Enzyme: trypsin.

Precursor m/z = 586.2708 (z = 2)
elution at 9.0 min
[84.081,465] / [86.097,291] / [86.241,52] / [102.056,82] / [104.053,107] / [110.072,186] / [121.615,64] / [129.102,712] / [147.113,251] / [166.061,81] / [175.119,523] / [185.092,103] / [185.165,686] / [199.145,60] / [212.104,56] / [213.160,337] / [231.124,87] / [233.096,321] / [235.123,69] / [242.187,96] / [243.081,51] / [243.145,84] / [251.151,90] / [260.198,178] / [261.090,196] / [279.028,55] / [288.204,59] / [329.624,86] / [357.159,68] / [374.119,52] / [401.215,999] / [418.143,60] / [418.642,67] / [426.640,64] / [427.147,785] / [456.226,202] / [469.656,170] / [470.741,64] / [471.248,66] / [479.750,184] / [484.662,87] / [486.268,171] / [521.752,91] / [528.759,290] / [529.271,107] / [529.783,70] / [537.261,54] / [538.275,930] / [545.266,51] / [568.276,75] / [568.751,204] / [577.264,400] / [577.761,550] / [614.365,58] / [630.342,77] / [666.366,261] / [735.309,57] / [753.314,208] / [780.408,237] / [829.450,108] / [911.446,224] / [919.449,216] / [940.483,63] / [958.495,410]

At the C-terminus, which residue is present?
Arginine, i.e. R.

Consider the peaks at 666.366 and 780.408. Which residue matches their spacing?
The separation is 114.042, consistent with asparagine (N) at residue mass 114.043.

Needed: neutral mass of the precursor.
Computed: 1170.527 Da. Method: (m/z − 1.00728) × 2.

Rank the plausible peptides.
EMMNKHPER
Conf.: 0.99
Alternatives: none found

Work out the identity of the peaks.
mz,ion
84.081,imm(K-NH3)
102.056,a1
104.053,imm(M)
110.072,imm(H)
175.119,y1
233.096,a2
243.081,b2-H2O
243.145,internal-NK
261.090,b2
374.119,b3-H2O
401.215,y3
456.226,y7^2
521.752,y8^2
538.275,y4
577.264,parent-H2O^2
577.761,parent-NH3^2
666.366,y5
753.314,b6-H2O
780.408,y6
911.446,y7

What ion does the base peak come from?
mz=401.215; ion=y3; description=the last 3 residues (PER), charge 1+

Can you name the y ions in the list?
y1, y3, y4, y5, y6, y7 and y8.